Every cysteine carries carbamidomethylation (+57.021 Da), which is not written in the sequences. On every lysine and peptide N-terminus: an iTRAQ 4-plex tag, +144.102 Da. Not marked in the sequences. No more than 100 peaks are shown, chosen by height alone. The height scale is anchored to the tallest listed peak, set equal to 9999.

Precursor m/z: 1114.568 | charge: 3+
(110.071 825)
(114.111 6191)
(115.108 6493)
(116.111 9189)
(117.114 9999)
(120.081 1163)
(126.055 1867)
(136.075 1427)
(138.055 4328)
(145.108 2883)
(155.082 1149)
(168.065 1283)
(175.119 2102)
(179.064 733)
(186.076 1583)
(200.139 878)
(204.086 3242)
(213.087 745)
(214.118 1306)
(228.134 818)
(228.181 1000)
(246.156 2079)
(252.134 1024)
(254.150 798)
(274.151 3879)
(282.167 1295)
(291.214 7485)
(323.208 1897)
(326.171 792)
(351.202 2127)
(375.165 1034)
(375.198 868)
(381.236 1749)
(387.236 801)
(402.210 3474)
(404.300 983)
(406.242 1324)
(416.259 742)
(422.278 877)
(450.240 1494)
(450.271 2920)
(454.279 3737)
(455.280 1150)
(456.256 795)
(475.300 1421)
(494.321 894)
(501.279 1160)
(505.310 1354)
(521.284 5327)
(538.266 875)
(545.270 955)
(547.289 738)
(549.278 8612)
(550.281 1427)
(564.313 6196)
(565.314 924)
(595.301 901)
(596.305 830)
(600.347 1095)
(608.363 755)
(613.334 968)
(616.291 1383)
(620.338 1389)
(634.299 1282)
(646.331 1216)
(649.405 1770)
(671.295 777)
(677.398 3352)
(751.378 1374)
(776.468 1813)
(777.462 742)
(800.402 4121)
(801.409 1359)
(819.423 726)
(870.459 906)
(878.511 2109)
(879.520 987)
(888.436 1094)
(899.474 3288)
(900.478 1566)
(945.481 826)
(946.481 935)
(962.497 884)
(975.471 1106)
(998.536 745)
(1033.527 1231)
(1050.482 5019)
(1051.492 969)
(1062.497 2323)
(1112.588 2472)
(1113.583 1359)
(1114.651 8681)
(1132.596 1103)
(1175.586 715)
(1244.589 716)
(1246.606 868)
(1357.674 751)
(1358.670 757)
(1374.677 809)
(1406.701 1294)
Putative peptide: EAGFPPGVVNIVPGYGPTAGAAISSHMDVDK, probability 0.99
Modified residues: only the fixed ones; Calculated monoisotopic mass: 3340.7005 Da; Bonds covered: 19 of 30; Source protein: Aldehyde dehydrogenase 1A1 (Aldh1a1, P24549); Location: 211-241; Taxon: Mus musculus; Order taken from the database: A2-G3, P6-G7, I11-A19, G20-A21
Assignments:
tag reporter 117.114
tag reporter 116.111
b4 549.278
y1 291.214
tag reporter 115.108
int(PPGVVN) 564.313
tag reporter 114.111
a4 521.284
b7 800.402
b1 274.151
b3 402.210
b8 899.474
int(PPGVV) 450.271
cleaved tag 145.108
b10 1112.588
y8 1062.497
int(PPGV) 351.202
a1 246.156
b8 isotope 900.478
imm. Y 136.075
b4 isotope 550.281
y4 620.338
y5 751.378
b7 isotope 801.409
b10 isotope 1113.583
y3 505.310
y2 406.242
b5 646.331
imm. F 120.081
y7 975.471
y6 888.436
int(PGYG) 375.165
int(PPG) 252.134
int(PPGVVN) isotope 565.314
y10 1246.606
imm. H 110.071
y12 1374.677
int(PGV) 254.150
b9 998.536
y9 1175.586

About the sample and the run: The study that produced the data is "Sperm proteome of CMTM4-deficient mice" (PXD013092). The origin of the sample is Mus musculus. Peptides were produced with trypsin as the protease. The data come from Q Exactive.